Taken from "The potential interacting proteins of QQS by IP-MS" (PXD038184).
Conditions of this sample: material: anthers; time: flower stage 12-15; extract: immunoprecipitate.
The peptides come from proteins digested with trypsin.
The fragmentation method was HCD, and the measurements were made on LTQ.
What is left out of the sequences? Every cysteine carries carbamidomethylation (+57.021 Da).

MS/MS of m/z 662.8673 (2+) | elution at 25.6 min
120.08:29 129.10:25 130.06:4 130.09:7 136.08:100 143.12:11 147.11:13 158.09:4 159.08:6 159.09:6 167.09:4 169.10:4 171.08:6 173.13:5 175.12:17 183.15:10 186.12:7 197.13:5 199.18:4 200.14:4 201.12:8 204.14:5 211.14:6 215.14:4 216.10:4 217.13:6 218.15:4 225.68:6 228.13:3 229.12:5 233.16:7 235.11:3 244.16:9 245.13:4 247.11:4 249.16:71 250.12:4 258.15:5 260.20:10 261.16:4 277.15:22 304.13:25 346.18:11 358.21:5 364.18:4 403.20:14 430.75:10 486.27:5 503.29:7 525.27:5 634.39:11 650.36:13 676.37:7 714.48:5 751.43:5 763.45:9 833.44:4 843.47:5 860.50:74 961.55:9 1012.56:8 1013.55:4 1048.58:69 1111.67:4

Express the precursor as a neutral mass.
Using (m/z − 1.00728) × 2, the mass is 1323.720 Da.

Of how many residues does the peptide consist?
11 residues.

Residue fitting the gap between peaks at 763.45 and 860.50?
The spacing comes out at 97.05. That corresponds to proline (P), residue mass 97.05.

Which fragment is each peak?
120.08  F immonium
136.08  Y immonium
158.09  y1-NH3
173.13  internal LS-CO
175.12  y1
183.15  internal PL-CO
201.12  internal LS
211.14  internal PL
216.10  internal QS
233.16  internal LF-CO
249.16  a2
261.16  internal LF
277.15  b2
346.18  b3-H2O
358.21  y3-NH3
364.18  b3
430.75  y7++
486.27  y4-NH3
503.29  y4
650.36  y5
763.45  y6
843.47  y7-NH3
860.50  y7
961.55  y8
1048.58  y9

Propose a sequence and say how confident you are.
YLSTPLFQSIR
ID confidence: 0.99

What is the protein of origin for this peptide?
Cysteine synthase, mitochondrial (OASC, Q43725), residues 410 to 420 (shared; other genes: 3).

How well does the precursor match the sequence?
Theory gives m/z 662.8666; the error is then +1.0 ppm.